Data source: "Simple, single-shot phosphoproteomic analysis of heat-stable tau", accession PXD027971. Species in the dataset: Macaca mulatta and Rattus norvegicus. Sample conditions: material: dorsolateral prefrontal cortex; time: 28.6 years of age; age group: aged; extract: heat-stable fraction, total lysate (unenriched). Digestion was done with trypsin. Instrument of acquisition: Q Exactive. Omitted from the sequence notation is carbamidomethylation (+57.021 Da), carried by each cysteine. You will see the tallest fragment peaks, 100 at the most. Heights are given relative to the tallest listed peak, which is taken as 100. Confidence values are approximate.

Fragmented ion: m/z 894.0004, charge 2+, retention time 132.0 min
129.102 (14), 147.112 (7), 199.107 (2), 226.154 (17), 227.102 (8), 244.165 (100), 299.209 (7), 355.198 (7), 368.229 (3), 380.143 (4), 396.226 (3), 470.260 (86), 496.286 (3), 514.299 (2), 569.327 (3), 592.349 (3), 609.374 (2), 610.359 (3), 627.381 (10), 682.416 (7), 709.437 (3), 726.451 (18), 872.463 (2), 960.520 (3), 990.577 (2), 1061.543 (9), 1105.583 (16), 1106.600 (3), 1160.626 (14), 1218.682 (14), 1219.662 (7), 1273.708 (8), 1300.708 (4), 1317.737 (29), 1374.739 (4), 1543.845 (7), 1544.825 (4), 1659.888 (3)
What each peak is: 129.102 y(1)-H2O | 147.112 y(1) | 199.107 int. PE-CO | 226.154 y(2)-H2O | 227.102 int. PE | 244.165 y(2) | 299.209 b(3) | 355.198 y(3)-H2O | 380.143 int. TYD | 396.226 b(4)-NH3 | 470.260 y(4) | 496.286 b(5)-H2O | 514.299 b(5) | 569.327 y(5) | 609.374 b(6)-H2O | 610.359 b(6)-NH3 | 627.381 b(6) | 682.416 y(6) | 709.437 b(7)-NH3 | 726.451 b(7) | 960.520 y(8) | 990.577 b(9) | 1061.543 y(9) | 1105.583 b(10) | 1160.626 y(10) | 1218.682 b(11) | 1273.708 y(11) | 1300.708 b(12)-NH3 | 1317.737 b(12) | 1374.739 y(12) | 1543.845 b(14)
Possible peptides:
1) KGINTLVTYDLVPEPK, almost certain, 99%
Mods: none
Calculated monoisotopic mass: 1785.9877 Da
Precursor error: -0.8 ppm
Cleavages seen: 12 of 15
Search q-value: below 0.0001
Neutral mass: 1785.986 Da